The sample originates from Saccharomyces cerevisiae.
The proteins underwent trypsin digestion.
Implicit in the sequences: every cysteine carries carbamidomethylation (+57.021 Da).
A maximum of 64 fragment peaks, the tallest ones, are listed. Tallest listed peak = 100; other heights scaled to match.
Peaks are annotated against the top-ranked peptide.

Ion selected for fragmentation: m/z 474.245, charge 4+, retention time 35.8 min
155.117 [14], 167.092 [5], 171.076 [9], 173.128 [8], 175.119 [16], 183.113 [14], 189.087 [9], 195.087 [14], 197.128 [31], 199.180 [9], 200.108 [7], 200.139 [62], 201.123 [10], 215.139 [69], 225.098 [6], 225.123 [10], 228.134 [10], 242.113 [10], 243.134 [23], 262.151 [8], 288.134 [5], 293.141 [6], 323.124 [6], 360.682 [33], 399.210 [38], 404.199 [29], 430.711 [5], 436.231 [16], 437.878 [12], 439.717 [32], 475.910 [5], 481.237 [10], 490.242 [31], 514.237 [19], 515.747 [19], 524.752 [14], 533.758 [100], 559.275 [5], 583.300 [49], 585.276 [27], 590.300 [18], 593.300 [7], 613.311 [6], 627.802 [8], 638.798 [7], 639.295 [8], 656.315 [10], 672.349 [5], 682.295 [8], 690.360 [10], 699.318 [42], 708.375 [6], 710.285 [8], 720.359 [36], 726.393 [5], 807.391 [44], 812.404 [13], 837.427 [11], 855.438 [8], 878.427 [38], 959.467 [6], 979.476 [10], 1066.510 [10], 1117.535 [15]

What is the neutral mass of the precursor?
1892.951 Da, calculated as (m/z − 1.00728) × 4.

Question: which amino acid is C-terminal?
Arginine (R).

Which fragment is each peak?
[(175.119, "y1"), (262.151, "y2"), (399.210, "y3"), (200.108, "y3(2+)"), (514.237, "y4"), (585.276, "y5"), (293.141, "y5(2+)"), (699.318, "y6"), (812.404, "y7"), (959.467, "y8"), (1117.535, "y10"), (559.275, "y10(2+)"), (627.802, "y11(2+)"), (656.315, "y12(2+)"), (437.878, "y12(3+)"), (228.134, "b2"), (682.295, "y6-NH3"), (200.139, "a2")]

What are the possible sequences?
NIELIGHGTFLNADHSR
Probability correct: 99%
Likely also present: ELISTASHFNFR, 3+, precursor 474.58. Ions: b2 243.134, y3 436.231, y4 583.300, y5 720.359, y6 807.391, y7 878.427, y8 979.476, y9 1066.510